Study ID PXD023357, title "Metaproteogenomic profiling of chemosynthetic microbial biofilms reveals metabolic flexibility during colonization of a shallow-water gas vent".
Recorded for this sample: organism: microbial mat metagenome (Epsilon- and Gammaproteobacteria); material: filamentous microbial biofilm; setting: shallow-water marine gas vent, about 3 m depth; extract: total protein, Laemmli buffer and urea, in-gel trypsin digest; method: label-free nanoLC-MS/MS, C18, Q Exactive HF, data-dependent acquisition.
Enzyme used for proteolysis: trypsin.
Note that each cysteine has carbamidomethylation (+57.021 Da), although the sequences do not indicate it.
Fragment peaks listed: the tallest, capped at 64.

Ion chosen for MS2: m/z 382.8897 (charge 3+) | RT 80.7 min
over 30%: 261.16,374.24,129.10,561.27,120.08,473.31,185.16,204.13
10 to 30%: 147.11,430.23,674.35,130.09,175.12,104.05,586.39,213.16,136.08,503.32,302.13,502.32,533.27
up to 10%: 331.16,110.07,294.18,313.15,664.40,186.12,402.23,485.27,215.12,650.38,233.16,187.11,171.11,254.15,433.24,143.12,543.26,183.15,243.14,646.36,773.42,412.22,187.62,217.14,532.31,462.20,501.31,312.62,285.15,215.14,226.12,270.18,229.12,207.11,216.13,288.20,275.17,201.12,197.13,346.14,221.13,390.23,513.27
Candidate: KADVM[+15.9949]IVIGGK [confident]
Mods: oxidation on M5
Formula: C50H91N13O15S
Intensity explained: 65%
Backbone bonds with an ion: 6 of 10
Measured neutral mass: 1145.647 Da
Peptide ends: one end was not made by the enzyme
Stretches of unproven order: K1-M5
Fragment annotation: 104.05 [Imm-M]; 129.10 [y1-18]; 130.09 [y1-17]; 143.12 [internal IG-28]; 147.11 [y1]; 171.11 [internal IG]; 185.16 [internal IV-28]; 186.12 [y2-18]; 187.11 [y2-17]; 187.62 [y4^2]; 204.13 [y2]; 213.16 [internal IV]; 243.14 [y3-18]; 261.16 [y3]; 270.18 [internal VIG]; 374.24 [y4]; 473.31 [y5]; 533.27 [a5]; 543.26 [b5-18]; 561.27 [b5]; 586.39 [y6]; 646.36 [a6]; 674.35 [b6]; 773.42 [b7]